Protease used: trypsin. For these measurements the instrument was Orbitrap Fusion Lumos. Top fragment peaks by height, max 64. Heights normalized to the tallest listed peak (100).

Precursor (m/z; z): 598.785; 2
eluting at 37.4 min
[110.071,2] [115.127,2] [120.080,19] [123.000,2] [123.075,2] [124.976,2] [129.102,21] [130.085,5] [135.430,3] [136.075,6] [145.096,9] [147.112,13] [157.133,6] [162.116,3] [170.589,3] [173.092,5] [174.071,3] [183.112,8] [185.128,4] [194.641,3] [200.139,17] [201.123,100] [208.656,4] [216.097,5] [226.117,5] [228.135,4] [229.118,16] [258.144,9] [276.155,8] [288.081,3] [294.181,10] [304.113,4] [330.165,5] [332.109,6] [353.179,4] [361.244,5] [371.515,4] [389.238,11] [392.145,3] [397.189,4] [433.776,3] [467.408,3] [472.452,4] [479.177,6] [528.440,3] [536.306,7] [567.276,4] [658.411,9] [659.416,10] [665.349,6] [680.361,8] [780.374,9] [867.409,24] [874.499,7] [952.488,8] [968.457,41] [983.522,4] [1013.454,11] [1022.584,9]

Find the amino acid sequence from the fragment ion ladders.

The 2+ precursor ion, m/z 598.785, has neutral mass 1195.555 Da.

Beginning at water plus a proton (19.018), read the y ions from the C-terminus:
y1 147.112: +128.094 = K
y2 276.155: +129.043 = E
y3 389.238: +113.083 = L/I
y4 536.306: +147.068 = F
y5 665.349: +129.043 = E
y6 780.374: +115.025 = D
y7 867.409: +87.035 = S
y8 968.457: +101.048 = T
The whole peptide (MH+) lies 228.11 above the last y ion, matching perhaps D + L/I, or E + V, or M + P, or N + N (order unknown)

From a start of one proton (1.007), the b ions read from the N-terminal end:
b2 229.118: +228.111 = perhaps D + L/I, or E + V, or M + P (order unknown)
b3 330.165: +101.047 = T

These steps get as far as <gap 228.111>TSDEFLEK, leaving the gaps open. Read L as L or I.

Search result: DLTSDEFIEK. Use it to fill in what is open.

228.111: DL, 228.111 by calculation
Whole peptide: calculated 1195.561 Da, measured 1195.555.

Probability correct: 99%
What each peak is:
* 120.080 = Imm-F
* 129.102 = y(1)-H2O
* 130.085 = y(1)-NH3
* 147.112 = y(1)
* 201.123 = a(2)
* 229.118 = b(2)
* 258.144 = y(2)-H2O
* 276.155 = y(2)
* 304.113 = internal TSD
* 330.165 = b(3)
* 332.109 = internal SDE
* 389.238 = y(3)
* 392.145 = internal DEF
* 479.177 = internal SDEF
* 536.306 = y(4)
* 665.349 = y(5)
* 780.374 = y(6)
* 867.409 = y(7)
* 968.457 = y(8)